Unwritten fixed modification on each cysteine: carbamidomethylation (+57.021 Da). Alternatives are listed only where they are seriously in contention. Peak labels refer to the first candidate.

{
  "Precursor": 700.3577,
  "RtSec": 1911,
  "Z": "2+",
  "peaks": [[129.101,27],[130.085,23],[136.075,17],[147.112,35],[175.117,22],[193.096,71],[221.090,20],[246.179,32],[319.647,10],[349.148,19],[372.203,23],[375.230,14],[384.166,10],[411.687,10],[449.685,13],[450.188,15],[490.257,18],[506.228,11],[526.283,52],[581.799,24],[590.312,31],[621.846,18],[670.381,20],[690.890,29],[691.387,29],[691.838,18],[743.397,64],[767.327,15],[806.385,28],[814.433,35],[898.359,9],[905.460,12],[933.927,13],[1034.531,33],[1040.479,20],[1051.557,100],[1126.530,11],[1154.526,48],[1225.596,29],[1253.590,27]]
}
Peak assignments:
147.112: y1 +K
246.179: y2 +V
1051.557: y9
526.283: y9++
590.312: y10++ +Q
221.090: b2 +GY
349.148: b3 +Q
806.385: b7
1040.479: b9 +SF
1154.526: b10 +N
1253.590: b11 +V
129.101: y1-H2O
130.085: y1-NH3
490.257: y4-NH3
1034.531: y9-NH3
581.799: y10-NH3++
193.096: a2
1126.530: a10
1225.596: a11
691.838: precursor-NH3++
136.075: imm. Y
Best hit: GYQPGRFSFNVK, 99%
Mods: none | Formula: C65H94N18O17 | Calculated monoisotopic mass: 1398.7044 Da | Intensity explained: 65% | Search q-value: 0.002 | Protein's organism: Mycolicibacterium smegmatis

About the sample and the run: Sample origin: Mycolicibacterium smegmatis. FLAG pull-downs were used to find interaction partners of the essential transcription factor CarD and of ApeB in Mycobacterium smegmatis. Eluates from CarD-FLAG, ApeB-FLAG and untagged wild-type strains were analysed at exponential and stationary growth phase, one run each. Protein cleavage by trypsin. Data were collected with HCD fragmentation on Orbitrap Fusion Lumos.